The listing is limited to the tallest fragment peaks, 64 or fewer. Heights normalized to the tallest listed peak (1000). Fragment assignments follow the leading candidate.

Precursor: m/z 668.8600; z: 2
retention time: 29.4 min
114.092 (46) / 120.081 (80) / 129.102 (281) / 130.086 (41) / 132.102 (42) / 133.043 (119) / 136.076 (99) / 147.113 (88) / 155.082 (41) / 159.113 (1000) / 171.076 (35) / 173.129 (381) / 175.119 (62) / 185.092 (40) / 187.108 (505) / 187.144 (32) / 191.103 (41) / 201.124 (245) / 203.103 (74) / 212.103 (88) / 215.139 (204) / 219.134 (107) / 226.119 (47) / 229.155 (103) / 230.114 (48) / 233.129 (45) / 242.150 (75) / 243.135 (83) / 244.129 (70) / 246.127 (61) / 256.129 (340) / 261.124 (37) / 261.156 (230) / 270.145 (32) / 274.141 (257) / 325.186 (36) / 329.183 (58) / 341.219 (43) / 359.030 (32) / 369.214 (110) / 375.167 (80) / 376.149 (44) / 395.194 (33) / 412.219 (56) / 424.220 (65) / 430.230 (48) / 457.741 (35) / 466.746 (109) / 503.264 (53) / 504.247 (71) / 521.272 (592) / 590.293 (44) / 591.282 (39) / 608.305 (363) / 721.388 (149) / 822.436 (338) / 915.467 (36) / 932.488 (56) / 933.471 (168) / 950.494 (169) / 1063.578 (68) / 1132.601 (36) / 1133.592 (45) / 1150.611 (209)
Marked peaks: y1 +K (147.113), y2 +N (261.156), y3 +Y (424.220), y4 +P (521.272), y5 +S (608.305), y6 +L (721.388), y7 +T (822.436), y8 +Q (950.494), y9 +L (1063.578), y10 +S (1150.611), b2 +SV (187.108), b3 +S (274.141), y1-H2O (129.102), y1-NH3 (130.086), y2-NH3 (244.129), y4-H2O (503.264), y4-NH3 (504.247), y5-H2O (590.293), y5-NH3 (591.282), y8-H2O (932.488), y8-NH3 (933.471), y8-H2O²⁺ (466.746), y10-H2O (1132.601), y10-NH3 (1133.592), b3-H2O (256.129), b4-H2O (369.214), a2 (159.113), SL-CO internal (173.129), SP internal (185.092), TL-CO internal (187.144), SL internal (201.124), QT-H2O internal (212.103), TL internal (215.139), QT internal (230.114), PY-CO internal (233.129), LQ internal (242.150), PY internal (261.124), SLQ internal (329.183), PYN internal (375.167), SLQT internal (430.230), imm. Y (136.076)
Putative peptide: SVSLQTLSPYNK [high, 99%]
Modified residues: none
Precursor error: +1.5 ppm
Backbone bonds with an ion: 10 of 11
Organism: Homo sapiens

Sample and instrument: Sample organism: Homo sapiens. Sample details: material: urine; clinical group: healthy; extract: protein fraction (ultrafiltration retentate, digested); fraction: fraction 3-5; method: LC-MS/MS, Q Exactive. These are HCD spectra.